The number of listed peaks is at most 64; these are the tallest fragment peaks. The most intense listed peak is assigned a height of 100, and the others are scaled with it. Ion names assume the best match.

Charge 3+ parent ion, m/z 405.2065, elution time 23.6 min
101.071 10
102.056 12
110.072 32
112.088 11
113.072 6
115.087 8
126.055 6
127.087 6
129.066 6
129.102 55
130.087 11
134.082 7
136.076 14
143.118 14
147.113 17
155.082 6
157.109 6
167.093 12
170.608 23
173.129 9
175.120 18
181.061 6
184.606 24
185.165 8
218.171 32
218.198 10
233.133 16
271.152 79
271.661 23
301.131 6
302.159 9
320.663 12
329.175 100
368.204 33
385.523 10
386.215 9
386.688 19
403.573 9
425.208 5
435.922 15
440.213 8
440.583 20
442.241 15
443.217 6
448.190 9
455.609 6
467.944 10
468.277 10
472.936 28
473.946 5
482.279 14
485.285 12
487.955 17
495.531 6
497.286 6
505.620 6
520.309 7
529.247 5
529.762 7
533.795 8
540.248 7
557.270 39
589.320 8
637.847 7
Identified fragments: -
Sequences that fit: no reliable match

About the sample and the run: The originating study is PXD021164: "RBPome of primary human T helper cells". The biological source of the sample is Homo sapiens. The sample: material: CD4+ T helper cells (TH0 culture); treatment: UV crosslinking; extract: oligo-dT RNA interactome capture eluate, RNase treated. Peptides were produced with trypsin as the protease. MS instrument: Q Exactive HF | fragmentation: HCD.